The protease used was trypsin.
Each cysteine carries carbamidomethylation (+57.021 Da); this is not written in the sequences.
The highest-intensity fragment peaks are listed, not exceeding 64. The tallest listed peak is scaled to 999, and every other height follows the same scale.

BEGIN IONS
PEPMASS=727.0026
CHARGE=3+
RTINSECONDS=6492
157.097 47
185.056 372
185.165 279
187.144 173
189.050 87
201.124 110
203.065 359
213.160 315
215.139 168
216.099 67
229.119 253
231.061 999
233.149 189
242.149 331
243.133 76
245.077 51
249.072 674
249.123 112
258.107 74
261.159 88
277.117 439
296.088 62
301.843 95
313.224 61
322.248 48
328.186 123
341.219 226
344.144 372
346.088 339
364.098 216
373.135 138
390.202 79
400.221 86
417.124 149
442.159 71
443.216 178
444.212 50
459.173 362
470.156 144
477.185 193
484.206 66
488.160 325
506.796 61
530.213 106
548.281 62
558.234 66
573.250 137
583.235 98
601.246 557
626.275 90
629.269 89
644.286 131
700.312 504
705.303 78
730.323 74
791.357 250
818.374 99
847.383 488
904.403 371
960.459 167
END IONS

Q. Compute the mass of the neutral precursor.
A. 2177.986 Da. Working: subtract the proton mass 1.00728 from the m/z, then multiply by 3.

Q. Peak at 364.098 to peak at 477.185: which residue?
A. Gap of 113.087 observed, consistent with residue mass 113.084 for leucine or isoleucine (L/I).

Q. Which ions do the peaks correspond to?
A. 249.07 is y(2), 364.10 is y(3), 477.19 is y(4), 258.11 is b(3), 373.14 is b(4), 488.16 is b(5), 601.25 is b(6), 700.31 is b(7), 847.38 is b(8), 960.46 is b(9), 231.06 is y(2)-H2O, 346.09 is y(3)-H2O, 459.17 is y(4)-H2O, 558.23 is y(5)-H2O, 470.16 is b(5)-H2O, 583.24 is b(6)-H2O, 573.25 is a(6), 185.06 is internal DS-H2O, 185.17 is internal IV-CO, 201.12 is internal DI-CO, 203.07 is internal DS, 213.16 is internal IV, 215.14 is internal IE-CO, 216.10 is internal SAG, 229.12 is internal DI, 242.15 is internal GAI, 243.13 is internal IE, 245.08 is internal ED, 261.16 is internal FI, 328.19 is internal DIV, 341.22 is internal GAIV, 344.14 is internal DDI, 390.20 is internal FIE, 417.12 is internal ADDD, 443.22 is internal DDIV

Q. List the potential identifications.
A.
1) AADDDIVFIEDSAGAIVIDDD, probability 0.99

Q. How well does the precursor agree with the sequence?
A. The calculated m/z comes out at 727.0023, for an error of +0.4 ppm.

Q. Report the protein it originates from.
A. Ubiquitin-activating enzyme E1-like (SMACR_07257, A0A8S8ZMW9), residues 640 to 660.

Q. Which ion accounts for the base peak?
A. m/z 231.061: y(2)-H2O, the last 2 residues (DD), charge 1+ after loss of water.

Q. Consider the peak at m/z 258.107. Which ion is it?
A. m/z 258.107 is assigned as b(3), that is, the first 3 residues (AAD), charge 1+.